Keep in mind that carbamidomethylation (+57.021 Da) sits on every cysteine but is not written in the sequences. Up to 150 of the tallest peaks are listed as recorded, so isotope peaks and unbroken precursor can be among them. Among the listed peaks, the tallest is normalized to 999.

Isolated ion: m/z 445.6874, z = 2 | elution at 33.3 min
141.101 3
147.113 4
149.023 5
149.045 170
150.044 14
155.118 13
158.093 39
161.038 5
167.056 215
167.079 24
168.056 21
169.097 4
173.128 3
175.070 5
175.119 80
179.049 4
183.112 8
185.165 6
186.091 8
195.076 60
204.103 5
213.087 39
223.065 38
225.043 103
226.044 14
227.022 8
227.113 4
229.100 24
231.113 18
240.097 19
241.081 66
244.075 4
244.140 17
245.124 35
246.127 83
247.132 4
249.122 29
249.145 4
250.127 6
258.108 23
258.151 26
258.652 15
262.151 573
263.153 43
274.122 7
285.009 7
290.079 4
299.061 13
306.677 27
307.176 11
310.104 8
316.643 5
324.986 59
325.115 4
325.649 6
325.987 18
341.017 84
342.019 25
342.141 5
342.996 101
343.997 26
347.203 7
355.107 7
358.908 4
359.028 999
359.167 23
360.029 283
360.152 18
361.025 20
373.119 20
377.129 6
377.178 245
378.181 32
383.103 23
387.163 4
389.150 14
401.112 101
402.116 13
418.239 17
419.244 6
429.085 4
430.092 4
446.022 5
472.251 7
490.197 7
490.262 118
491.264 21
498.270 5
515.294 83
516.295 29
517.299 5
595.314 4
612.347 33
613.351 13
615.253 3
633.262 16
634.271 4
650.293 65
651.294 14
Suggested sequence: (pyro)-QECLDSR
ID confidence: near certain
Modifications: cyclisation to pyroglutamate on the N-terminus
Chemical formula: C34H55N11O15S
Precursor error: +0.3 ppm
Share of listed intensity explained: 36%
Protein match: Proteasome subunit alpha type-1 (PSMA1, P25786)
Organism: Homo sapiens
Observed mass: 889.360 Da
Order not shown by the fragments: Q1-E2
Assignments:
- 262.151: y2
- 377.178: y3
- 490.262: y4
- 401.112: b3
- 175.119: y1
- 241.081: b2
- 650.293: y5
- 263.153: y2 iso1
- 158.093: y1-NH3
- 213.087: a2
- 245.124: y2-NH3
- 378.181: y3 iso1
- 383.103: b3-H2O
- 359.167: y3-H2O
- 491.264: y4 iso1
- 373.119: a3
- 360.152: y3-NH3
- 244.140: y2-H2O
- 633.262: y5-NH3
- 389.150: internal-CLD
- 651.294: y5 iso1
- 402.116: b3 iso1
- 472.251: y4-H2O
- 325.649: y5^2+
- 316.643: y5-H2O^2+
- 634.271: y5-NH3 iso1

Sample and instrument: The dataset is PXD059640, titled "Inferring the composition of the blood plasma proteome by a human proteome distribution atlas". The sample comes from Homo sapiens. The protein sample was treated with trypsin for digestion. Instrument: Q Exactive, HCD.